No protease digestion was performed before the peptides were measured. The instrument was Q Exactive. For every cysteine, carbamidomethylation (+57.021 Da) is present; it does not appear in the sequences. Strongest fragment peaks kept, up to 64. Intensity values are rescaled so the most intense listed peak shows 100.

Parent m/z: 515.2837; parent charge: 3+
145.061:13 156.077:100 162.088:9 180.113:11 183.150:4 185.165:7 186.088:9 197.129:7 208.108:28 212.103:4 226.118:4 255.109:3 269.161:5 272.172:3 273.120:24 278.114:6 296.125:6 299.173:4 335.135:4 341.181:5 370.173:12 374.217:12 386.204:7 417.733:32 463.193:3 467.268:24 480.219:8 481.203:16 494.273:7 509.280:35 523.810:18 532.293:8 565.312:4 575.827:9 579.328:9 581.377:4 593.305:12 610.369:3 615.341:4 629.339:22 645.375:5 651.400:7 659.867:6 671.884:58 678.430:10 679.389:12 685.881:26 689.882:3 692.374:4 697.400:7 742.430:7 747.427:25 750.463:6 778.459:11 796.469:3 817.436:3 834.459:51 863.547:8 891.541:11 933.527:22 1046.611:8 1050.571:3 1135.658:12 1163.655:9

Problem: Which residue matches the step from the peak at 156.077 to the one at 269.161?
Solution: Spacing 113.084 -> leucine or isoleucine (L/I), residue mass 113.084.

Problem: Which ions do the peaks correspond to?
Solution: 156.077 (y1), 269.161 (y2), 494.273 (y5), 747.427 (y7), 374.217 (y7 2+), 834.459 (y8), 417.733 (y8 2+), 933.527 (y9), 467.268 (y9 2+), 1046.611 (y10), 523.810 (y10 2+), 659.867 (y13 2+), 226.118 (b2), 370.173 (b4), 1050.571 (b10), 817.436 (y8-NH3), 579.328 (y11-NH3 2+), 208.108 (b2-H2O), 296.125 (b3-NH3), 480.219 (b5-H2O), 481.203 (b5-NH3), 593.305 (b6-H2O), 692.374 (b7-H2O), 565.312 (b11-H2O 2+), 629.339 (b13-H2O 2+), 685.881 (b14-H2O 2+), 509.280 (precursor-H2O 3+), 145.061 (int. SG), 186.088 (int. GQ), 255.109 (int. SGQ-H2O), 273.120 (int. SGQ), 299.173 (int. GQL), 386.204 (int. SGQL)

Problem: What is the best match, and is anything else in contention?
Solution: QPSGQLVSPRPAGLH (confidence 99%)

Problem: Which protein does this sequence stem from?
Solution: Matrix metalloproteinase-25 (Mmp25, Q3U435, Mus musculus), residues 397 to 411.

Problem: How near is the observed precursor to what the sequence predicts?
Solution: Taking 515.2828 as the calculated m/z, the error equals +1.7 ppm.